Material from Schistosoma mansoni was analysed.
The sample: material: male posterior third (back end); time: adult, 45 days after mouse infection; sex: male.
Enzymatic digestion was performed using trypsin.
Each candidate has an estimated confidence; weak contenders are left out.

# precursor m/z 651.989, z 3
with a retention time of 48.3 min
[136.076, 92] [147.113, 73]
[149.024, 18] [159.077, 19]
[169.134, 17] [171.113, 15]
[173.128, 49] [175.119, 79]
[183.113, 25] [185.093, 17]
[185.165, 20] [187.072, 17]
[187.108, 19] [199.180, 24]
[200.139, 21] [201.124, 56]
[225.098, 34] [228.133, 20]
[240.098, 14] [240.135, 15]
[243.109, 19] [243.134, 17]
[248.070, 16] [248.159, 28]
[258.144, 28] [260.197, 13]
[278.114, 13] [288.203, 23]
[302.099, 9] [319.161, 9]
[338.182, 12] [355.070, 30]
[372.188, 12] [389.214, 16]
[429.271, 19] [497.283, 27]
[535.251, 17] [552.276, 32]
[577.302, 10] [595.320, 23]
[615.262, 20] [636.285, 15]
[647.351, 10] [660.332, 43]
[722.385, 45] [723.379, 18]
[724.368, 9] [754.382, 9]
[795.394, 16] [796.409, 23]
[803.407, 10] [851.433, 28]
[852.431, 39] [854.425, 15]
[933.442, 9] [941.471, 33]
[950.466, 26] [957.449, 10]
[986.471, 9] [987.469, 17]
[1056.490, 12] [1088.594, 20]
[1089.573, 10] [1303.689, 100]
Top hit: KISHSSYNSPMGLYNQK
Match confidence: 0.90
Other candidates: nothing close
Elemental formula: C85H132N24O27S
Calculated mass: 1952.9414 Da
Share of listed intensity explained: 25%
Backbone bonds with an ion: 6 of 16
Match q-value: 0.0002
From protein: Putative pdz and lim domain protein (G4VPH8)
Taxon: Schistosoma mansoni
Fragment ions: 136.076 -> Imm-Y | 147.113 -> y1 | 258.144 -> y2-NH3 | 338.182 -> internal ISH | 372.188 -> y3-NH3 | 389.214 -> y3 | 535.251 -> y4-NH3 | 552.276 -> y4 | 636.285 -> b12-H2O++ | 722.385 -> y6 | 803.407 -> b7 | 933.442 -> y8-NH3 | 950.466 -> y8 | 986.471 -> b9-H2O